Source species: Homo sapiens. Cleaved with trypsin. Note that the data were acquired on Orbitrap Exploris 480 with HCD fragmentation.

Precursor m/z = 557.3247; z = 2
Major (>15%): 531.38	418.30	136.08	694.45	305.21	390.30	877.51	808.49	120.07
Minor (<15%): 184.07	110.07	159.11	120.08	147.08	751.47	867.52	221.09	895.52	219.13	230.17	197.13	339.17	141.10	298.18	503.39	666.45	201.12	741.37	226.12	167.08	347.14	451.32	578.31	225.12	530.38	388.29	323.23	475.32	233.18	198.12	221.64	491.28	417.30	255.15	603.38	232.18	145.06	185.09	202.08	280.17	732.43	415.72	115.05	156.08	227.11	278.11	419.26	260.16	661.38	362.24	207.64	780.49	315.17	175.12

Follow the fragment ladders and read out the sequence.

A neutral mass of 1112.635 Da follows from the precursor at m/z 557.3247 with charge 2+.

b-ion series, N-terminus onward, starting at 1.007 (a proton):
b1 418.30: +417.29 = L/I with the terminal +304.21
b2 531.38: +113.08 = L/I
b3 694.45: +163.07 = Y
b4 751.47: +57.02 = G
b5 808.49: +57.02 = G
b6 895.52: +87.03 = S
Last b ion to whole peptide (MH+, less water): 200.11 = possibly L/I + S, or T + V

Partial sequence: [TMTpro]-LLYGGS[200.11]. L is written for L/I.

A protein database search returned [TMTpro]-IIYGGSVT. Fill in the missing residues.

VT accounts for the 200.11 gap (calc. 200.116).
The peptide's calculated mass is 1112.640 Da.

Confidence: high
Fragment assignments:
531.38 → b2
418.30 → b1
136.08 → Y immonium
694.45 → b3
305.21 → intact tag
390.30 → a1
877.51 → b6-H2O
808.49 → b5
120.07 → y1
184.07 → internal GGS-H2O
751.47 → b4
867.52 → a6
221.09 → internal YG
895.52 → b6
219.13 → y2
503.39 → a2
666.45 → a3
201.12 → y2-H2O
145.06 → internal GS
202.08 → internal GGS
115.05 → internal GG
278.11 → internal YGG
780.49 → a5